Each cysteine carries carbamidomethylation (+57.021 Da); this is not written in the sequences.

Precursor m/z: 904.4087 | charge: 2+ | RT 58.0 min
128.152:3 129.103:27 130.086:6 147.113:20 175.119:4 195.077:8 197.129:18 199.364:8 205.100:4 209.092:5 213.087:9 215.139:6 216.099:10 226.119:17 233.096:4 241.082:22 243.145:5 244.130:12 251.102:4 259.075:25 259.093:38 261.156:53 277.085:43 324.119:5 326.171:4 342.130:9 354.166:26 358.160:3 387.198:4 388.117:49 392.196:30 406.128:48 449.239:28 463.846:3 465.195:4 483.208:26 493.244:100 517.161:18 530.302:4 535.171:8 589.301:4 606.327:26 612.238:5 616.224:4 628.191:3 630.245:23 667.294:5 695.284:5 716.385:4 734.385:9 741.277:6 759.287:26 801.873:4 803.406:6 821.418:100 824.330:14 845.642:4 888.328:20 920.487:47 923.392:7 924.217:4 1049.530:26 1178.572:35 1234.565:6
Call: [Gln->pyro-Glu]-QLEEM[Oxidation]EEVSQITMNK
Chance of being right: 0.99
Modified residues: cyclisation to pyroglutamate on the N-terminus and oxidation on M5; Formula: C74H122N18O30S2; Calculated mass: 1806.8016 Da; Mass error: +0.7 ppm; Cleavages seen: 12 of 14; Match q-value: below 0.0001; Order not shown by the fragments: Q1-E3
Fragment assignments:
mz,ion
147.11,y1
261.16,y2
392.20,y3
493.24,y4
606.33,y5
734.39,y6
821.42,y7
920.49,y8
1049.53,y9
1178.57,y10
354.17,b3
483.21,b4
630.25,b5
759.29,b6
888.33,b7
129.10,y1-18
130.09,y1-17
243.15,y2-18
244.13,y2-17
589.30,y5-17
803.41,y7-18
465.20,b4-18
612.24,b5-18
695.28,b6-64
741.28,b6-18
824.33,b7-64
197.13,a2
326.17,a3
205.10,internal-TM-28
215.14,internal-IT
216.10,internal-SQ
233.10,internal-TM
241.08,internal-EE-18
259.08,internal-EM[Oxidation]-18
259.09,internal-EE
277.09,internal-EM[Oxidation]
358.16,internal-EEV
388.12,internal-EEM[Oxidation]-18
406.13,internal-EEM[Oxidation]
535.17,internal-EEM[Oxidation]E

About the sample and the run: The sample under study is from Schistosoma mansoni. Experimental condition: material: esophageal fragment; time: adult, 45 days after mouse infection. The protease here was trypsin.